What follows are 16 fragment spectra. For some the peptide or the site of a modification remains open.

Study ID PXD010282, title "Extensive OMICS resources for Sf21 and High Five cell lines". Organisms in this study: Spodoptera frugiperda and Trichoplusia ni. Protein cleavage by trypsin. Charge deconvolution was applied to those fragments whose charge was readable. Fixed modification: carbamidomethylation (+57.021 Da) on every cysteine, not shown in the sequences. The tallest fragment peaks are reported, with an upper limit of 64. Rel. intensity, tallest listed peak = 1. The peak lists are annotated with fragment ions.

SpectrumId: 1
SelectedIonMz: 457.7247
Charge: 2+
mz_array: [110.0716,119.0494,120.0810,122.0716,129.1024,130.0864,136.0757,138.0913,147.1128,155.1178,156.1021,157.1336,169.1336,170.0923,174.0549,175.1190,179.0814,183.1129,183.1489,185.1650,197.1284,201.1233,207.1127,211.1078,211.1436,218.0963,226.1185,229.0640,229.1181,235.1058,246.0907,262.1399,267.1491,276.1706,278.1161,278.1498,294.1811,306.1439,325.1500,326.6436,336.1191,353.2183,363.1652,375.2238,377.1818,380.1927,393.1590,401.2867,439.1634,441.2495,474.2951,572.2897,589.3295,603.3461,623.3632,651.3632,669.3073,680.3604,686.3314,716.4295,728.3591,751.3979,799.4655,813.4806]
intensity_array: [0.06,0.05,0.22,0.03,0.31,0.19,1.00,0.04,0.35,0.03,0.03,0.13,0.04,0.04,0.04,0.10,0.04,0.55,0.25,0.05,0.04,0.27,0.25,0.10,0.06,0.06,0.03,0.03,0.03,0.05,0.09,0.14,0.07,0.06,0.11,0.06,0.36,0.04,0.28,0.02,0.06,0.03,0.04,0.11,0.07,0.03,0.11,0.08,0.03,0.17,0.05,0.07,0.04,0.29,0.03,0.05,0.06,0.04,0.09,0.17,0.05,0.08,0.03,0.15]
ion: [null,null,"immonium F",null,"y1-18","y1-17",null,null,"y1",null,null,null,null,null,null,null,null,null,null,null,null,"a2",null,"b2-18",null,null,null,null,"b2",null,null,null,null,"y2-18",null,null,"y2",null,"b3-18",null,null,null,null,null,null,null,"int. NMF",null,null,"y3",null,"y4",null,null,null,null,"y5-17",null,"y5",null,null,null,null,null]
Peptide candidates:
* EVNMFFK (prob. 95%)

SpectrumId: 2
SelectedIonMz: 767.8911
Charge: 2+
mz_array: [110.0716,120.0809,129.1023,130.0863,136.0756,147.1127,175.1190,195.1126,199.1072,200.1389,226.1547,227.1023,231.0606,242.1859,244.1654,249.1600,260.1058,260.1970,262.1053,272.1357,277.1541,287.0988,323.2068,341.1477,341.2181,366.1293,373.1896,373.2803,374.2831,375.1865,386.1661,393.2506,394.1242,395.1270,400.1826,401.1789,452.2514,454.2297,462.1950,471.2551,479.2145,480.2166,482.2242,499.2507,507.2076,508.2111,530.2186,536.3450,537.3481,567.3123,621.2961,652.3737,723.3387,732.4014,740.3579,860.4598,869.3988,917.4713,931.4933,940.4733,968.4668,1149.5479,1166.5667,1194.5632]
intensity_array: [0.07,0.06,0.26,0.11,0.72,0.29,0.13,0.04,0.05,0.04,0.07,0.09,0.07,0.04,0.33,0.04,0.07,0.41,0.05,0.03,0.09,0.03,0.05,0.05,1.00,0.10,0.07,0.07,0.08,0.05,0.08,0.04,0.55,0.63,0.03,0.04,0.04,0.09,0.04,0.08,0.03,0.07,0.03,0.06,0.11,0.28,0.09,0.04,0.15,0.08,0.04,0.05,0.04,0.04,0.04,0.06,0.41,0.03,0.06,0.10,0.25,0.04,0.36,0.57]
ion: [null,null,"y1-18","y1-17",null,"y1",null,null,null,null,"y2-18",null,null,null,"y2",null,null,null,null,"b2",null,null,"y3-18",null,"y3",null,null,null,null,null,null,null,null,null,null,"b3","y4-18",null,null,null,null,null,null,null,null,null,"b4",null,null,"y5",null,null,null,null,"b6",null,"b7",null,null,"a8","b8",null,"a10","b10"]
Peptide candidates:
* RDEEPLEVPEPPK (prob. 99%)

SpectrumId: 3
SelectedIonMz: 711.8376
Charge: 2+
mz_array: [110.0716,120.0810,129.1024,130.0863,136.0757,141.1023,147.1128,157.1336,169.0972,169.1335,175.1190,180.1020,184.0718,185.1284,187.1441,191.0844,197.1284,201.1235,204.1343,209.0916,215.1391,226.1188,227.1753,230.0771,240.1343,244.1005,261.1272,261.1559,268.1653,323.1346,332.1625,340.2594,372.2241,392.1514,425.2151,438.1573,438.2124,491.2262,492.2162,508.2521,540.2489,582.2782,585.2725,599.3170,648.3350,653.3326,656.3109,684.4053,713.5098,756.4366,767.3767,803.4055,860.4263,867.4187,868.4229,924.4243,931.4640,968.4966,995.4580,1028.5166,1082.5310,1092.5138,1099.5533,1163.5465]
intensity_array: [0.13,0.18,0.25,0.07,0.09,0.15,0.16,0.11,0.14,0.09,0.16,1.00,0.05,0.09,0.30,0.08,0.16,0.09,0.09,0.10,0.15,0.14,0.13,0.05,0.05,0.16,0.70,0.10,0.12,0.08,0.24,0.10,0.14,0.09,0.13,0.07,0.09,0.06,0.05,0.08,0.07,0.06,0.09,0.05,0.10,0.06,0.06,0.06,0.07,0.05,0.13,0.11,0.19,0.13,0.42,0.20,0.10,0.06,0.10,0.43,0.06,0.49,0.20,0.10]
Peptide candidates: unidentified

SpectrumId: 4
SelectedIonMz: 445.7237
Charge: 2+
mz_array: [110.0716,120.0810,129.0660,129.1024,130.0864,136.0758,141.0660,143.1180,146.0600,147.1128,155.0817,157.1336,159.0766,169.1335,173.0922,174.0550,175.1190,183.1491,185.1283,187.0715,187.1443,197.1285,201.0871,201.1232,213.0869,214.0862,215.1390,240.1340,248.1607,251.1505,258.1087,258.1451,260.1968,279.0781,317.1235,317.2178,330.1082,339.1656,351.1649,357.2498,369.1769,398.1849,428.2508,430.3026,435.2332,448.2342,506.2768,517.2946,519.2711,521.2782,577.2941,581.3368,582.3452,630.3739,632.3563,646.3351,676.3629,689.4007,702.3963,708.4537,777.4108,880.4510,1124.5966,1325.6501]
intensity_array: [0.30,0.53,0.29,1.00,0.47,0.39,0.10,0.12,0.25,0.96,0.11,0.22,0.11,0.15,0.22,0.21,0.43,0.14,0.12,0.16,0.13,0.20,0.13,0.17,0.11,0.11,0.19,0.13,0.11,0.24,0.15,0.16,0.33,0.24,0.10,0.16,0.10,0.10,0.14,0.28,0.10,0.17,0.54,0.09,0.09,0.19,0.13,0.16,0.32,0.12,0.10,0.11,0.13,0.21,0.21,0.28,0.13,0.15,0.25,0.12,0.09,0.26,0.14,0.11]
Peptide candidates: none found

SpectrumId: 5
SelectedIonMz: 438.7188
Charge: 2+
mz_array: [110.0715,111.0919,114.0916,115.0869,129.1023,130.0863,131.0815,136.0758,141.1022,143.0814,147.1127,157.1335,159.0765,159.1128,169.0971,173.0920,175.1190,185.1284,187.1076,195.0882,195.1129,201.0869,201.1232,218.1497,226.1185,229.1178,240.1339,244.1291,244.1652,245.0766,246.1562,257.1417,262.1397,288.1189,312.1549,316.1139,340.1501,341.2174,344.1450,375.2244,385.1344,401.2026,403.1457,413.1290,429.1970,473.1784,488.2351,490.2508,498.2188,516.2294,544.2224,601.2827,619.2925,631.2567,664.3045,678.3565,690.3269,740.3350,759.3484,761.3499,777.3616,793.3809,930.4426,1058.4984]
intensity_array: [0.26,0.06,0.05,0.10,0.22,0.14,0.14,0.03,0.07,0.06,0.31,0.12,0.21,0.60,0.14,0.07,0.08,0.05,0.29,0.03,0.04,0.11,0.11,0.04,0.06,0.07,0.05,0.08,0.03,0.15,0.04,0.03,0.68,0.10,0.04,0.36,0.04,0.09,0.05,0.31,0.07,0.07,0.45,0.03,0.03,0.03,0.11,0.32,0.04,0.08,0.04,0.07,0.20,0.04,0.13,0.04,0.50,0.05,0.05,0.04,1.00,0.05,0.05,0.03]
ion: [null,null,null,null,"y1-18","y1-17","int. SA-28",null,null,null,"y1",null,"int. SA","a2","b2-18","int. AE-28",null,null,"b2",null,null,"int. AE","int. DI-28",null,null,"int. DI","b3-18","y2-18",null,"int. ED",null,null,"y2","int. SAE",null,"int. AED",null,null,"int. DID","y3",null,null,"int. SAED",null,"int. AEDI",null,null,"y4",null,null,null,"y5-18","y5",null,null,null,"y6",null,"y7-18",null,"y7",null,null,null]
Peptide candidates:
* VSAEDIDK (prob. 99%)

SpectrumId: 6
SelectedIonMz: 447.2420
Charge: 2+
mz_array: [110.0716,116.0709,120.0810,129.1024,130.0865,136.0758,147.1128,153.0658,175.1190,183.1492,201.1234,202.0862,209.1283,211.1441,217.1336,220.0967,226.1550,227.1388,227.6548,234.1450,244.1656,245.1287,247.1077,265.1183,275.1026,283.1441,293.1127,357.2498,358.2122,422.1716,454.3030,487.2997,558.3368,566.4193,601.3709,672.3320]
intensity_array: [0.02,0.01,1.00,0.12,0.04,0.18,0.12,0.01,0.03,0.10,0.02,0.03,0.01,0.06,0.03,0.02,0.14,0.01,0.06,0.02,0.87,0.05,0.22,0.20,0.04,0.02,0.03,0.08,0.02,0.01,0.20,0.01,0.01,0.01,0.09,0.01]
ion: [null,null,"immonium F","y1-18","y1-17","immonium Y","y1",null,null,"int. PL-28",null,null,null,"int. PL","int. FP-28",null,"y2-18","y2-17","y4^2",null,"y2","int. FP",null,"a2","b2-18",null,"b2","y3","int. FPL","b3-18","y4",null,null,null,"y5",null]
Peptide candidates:
* EYFPLPK (prob. 90%)

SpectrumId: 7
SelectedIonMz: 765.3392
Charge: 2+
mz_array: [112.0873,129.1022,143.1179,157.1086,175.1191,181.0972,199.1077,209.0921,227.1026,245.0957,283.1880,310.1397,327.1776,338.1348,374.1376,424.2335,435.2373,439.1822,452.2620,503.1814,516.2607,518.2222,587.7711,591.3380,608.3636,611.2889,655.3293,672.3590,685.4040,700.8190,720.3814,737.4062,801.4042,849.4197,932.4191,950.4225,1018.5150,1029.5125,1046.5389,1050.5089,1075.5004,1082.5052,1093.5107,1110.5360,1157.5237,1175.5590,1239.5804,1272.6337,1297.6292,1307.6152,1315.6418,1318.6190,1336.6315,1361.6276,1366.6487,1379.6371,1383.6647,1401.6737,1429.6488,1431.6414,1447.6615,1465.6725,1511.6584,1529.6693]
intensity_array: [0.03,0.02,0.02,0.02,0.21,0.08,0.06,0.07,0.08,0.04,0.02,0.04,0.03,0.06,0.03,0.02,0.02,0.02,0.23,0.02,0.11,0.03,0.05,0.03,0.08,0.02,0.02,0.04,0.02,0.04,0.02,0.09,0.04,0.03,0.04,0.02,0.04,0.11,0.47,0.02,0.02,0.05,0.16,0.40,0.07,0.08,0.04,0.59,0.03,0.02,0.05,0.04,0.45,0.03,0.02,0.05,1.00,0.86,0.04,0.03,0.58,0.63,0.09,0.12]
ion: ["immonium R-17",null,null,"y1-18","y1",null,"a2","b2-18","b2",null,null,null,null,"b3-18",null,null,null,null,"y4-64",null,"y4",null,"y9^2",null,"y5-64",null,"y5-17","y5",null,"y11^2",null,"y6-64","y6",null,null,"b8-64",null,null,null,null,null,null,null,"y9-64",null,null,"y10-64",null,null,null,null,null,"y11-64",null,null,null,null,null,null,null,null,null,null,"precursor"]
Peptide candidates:
* EPEPM(ox)EERPPM(ox)R (prob. 90%)

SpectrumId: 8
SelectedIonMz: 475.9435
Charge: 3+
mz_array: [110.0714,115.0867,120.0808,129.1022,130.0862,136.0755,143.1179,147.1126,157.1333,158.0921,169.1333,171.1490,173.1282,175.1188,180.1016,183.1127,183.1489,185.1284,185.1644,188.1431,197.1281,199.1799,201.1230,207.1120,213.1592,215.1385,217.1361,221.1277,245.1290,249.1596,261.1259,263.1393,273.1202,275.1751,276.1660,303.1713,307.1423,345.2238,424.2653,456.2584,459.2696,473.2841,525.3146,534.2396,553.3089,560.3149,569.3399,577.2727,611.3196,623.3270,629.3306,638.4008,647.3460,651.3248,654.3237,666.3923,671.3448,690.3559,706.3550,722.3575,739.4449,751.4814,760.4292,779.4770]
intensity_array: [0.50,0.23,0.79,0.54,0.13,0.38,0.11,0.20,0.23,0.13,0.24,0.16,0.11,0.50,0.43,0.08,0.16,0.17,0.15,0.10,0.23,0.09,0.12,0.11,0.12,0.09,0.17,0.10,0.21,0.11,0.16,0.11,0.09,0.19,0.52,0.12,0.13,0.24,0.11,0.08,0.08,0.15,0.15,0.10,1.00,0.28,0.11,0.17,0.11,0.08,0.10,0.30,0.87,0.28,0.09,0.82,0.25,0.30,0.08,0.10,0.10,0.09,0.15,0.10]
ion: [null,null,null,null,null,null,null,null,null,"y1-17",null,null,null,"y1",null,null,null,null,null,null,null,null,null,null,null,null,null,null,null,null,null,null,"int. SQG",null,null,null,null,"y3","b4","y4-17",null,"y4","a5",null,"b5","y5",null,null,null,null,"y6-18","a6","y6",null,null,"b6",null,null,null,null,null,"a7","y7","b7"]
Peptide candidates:
* RPGLELLSSQGLR (prob. 99%)

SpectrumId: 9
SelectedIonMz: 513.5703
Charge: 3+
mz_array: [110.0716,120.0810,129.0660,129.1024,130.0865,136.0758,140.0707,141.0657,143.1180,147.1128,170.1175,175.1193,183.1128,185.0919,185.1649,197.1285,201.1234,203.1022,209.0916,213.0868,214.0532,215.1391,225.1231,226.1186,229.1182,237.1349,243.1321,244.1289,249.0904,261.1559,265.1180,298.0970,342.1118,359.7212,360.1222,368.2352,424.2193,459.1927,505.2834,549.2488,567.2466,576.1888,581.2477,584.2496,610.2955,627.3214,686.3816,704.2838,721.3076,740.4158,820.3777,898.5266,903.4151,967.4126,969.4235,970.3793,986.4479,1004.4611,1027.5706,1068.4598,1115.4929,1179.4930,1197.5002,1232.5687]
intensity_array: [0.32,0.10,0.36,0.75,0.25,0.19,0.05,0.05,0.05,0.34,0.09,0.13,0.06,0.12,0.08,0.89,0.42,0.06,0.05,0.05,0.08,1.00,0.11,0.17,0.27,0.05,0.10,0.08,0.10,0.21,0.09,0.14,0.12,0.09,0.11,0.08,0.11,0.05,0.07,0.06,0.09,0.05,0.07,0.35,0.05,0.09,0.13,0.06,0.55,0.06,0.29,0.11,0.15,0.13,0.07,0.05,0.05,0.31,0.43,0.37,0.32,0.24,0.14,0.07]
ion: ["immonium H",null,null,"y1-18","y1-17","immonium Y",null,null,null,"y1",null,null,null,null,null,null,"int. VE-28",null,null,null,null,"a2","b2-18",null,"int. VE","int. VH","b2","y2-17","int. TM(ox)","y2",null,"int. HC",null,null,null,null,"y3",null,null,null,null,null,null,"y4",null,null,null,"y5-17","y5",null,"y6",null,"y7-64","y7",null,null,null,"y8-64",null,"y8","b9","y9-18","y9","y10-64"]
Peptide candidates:
* EIVETM(ox)VHCYNK (prob. 99%)

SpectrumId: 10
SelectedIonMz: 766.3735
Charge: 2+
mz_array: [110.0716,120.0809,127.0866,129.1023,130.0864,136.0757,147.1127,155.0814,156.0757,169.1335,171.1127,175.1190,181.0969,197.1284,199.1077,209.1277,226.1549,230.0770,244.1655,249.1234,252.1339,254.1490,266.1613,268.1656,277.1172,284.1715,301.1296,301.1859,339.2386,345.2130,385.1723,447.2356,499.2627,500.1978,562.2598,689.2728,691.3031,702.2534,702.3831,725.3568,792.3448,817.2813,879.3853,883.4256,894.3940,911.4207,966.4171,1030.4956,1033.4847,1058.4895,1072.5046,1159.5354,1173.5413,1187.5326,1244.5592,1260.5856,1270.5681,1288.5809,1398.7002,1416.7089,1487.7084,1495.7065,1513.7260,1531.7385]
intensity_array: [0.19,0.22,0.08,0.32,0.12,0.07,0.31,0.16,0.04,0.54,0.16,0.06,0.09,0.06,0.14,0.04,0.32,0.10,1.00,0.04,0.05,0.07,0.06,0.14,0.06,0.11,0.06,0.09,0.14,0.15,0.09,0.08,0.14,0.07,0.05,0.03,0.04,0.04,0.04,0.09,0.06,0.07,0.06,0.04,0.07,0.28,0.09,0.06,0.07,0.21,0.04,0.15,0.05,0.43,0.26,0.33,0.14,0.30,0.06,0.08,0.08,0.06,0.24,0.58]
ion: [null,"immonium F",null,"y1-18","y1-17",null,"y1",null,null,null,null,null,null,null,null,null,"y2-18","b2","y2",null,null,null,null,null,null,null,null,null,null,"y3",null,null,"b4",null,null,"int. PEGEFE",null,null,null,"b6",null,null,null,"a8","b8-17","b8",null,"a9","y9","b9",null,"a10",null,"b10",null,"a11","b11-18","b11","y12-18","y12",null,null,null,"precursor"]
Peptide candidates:
* DNLRPEGEFETPK (prob. 99%)

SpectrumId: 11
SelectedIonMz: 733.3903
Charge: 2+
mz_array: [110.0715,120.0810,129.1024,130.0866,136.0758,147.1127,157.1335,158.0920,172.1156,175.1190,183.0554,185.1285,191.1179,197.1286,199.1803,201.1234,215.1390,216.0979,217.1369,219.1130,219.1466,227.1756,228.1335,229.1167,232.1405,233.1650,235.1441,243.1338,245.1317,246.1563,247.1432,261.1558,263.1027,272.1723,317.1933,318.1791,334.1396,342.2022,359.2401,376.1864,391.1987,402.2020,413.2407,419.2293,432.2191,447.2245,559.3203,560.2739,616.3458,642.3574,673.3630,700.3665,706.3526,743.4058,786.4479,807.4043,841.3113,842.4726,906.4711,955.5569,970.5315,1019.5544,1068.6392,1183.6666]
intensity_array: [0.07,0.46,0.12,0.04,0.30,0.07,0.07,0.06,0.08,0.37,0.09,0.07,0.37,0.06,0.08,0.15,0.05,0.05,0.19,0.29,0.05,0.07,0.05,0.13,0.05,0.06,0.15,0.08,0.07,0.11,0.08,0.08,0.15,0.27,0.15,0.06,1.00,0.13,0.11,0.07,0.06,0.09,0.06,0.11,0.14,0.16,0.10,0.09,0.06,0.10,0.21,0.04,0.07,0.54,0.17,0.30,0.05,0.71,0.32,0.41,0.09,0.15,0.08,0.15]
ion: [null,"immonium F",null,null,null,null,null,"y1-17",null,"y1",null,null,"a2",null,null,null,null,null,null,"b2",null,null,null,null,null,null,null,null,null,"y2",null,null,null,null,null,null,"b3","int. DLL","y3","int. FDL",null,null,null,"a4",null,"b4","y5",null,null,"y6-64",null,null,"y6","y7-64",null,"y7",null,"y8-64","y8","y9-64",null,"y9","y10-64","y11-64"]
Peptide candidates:
* AFDLLVTM(ox)AELAR (prob. 99%)

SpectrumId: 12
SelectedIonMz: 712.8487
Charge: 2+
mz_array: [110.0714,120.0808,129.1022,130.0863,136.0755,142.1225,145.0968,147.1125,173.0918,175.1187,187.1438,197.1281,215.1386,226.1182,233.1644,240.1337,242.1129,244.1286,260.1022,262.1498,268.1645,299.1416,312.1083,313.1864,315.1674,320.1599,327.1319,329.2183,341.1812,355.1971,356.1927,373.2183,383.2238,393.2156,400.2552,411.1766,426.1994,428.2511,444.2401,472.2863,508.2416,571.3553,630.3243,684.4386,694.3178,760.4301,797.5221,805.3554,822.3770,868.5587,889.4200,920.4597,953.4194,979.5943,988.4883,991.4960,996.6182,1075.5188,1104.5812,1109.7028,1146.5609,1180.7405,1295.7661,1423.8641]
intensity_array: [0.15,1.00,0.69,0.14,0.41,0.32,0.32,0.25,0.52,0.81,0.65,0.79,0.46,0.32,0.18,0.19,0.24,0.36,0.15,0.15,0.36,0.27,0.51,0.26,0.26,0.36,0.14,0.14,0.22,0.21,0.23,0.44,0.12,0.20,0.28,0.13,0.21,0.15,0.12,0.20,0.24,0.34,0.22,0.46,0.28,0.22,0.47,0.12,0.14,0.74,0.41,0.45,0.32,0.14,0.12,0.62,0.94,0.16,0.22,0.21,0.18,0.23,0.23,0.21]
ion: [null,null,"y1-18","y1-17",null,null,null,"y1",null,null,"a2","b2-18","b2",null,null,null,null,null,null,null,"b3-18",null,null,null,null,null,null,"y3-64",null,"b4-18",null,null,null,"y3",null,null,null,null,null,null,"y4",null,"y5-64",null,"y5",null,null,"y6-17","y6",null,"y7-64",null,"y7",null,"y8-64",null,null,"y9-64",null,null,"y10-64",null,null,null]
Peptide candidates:
* ITASVMQWDM(ox)VK (prob. 99%)

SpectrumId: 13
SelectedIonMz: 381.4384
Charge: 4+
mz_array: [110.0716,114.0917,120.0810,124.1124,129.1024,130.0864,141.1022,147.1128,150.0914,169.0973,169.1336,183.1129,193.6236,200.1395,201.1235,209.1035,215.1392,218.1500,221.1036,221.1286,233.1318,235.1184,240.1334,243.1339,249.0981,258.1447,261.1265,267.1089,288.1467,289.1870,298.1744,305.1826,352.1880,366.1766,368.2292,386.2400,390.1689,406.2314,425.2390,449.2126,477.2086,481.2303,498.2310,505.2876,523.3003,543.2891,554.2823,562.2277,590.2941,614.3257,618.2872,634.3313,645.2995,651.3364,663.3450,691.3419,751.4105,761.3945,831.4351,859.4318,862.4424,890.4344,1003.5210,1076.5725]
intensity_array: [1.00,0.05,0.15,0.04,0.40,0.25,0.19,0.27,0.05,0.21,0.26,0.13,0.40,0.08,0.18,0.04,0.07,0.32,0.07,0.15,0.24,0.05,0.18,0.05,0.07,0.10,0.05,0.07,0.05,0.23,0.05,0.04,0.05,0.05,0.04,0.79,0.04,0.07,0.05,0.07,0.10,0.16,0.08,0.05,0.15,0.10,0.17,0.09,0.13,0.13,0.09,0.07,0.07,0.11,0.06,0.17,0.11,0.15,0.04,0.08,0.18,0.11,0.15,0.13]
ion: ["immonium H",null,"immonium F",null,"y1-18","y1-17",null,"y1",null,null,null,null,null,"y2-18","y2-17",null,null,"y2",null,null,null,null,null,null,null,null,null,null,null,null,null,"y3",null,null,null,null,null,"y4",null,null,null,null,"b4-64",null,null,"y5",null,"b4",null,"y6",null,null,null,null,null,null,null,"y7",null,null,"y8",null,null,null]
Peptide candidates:
* M(ox)REEVTFAHTSAK (prob. 99%)

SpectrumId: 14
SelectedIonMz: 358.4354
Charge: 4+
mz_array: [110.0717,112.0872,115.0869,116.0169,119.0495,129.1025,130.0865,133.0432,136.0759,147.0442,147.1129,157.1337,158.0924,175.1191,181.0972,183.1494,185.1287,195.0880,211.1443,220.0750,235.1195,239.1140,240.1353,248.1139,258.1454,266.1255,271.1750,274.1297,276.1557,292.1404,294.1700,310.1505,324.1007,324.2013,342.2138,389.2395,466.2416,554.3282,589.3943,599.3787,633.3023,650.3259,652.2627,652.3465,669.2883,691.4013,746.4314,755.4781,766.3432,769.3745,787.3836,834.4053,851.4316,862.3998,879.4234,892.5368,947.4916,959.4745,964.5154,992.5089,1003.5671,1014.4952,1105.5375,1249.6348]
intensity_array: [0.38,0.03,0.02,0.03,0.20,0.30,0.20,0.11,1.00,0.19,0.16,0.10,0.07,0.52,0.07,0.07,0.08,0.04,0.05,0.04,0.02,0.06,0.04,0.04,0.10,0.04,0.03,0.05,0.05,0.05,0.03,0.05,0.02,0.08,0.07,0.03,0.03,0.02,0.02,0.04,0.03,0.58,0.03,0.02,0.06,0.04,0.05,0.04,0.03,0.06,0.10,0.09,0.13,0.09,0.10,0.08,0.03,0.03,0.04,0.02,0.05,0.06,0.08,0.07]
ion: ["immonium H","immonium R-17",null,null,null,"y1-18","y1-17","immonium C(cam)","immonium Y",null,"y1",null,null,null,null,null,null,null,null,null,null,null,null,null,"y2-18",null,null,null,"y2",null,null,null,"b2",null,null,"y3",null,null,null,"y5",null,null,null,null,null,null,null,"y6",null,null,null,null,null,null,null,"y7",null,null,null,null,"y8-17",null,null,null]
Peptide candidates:
* YCSQHRPIIEK (prob. 99%)

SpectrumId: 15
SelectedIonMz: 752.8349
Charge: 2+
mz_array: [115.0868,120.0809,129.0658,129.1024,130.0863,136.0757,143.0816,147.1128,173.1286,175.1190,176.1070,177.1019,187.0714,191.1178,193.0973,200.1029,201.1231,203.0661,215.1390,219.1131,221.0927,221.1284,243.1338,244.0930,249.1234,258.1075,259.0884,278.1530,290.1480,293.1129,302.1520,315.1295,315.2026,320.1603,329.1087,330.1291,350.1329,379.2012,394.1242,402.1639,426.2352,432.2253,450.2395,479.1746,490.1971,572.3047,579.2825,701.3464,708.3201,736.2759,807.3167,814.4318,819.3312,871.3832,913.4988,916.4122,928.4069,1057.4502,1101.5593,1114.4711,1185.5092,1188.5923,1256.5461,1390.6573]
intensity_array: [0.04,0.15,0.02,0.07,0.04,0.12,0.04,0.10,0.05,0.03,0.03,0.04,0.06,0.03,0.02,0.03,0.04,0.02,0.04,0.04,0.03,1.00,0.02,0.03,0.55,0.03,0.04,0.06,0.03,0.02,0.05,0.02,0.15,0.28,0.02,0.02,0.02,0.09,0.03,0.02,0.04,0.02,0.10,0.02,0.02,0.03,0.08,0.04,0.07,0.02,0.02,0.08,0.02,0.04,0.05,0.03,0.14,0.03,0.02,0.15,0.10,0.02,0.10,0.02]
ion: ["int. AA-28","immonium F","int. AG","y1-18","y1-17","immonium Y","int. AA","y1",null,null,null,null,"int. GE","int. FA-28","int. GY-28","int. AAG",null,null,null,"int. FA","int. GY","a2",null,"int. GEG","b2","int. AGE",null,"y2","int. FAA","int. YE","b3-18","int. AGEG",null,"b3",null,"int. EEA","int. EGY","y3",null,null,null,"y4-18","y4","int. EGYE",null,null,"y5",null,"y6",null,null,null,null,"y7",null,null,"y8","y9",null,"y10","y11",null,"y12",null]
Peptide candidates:
* TFAAGEGYEEATMK (prob. 99%)

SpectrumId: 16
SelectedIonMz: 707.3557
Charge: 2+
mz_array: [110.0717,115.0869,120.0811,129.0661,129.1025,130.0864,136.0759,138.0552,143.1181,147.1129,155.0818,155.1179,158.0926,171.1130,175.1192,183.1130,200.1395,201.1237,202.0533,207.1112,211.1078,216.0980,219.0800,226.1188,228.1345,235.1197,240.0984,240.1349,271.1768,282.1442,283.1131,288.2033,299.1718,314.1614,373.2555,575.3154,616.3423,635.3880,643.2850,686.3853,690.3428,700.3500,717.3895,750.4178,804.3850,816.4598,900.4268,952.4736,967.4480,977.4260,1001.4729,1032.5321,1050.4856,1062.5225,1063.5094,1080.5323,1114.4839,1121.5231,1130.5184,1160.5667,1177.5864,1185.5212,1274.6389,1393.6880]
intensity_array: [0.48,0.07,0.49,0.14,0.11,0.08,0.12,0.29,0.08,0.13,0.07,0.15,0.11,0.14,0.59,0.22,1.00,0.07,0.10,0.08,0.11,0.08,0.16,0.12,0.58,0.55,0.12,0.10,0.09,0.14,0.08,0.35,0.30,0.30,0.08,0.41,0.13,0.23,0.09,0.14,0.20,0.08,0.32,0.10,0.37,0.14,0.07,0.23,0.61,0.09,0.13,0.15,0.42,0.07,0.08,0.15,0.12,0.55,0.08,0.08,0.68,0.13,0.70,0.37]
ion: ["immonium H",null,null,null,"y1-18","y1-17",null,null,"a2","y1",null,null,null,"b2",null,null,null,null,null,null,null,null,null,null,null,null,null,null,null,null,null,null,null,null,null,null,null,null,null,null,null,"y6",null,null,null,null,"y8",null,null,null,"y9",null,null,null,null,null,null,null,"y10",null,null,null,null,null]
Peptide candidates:
* IGLETAEAHDMVK (prob. 90%)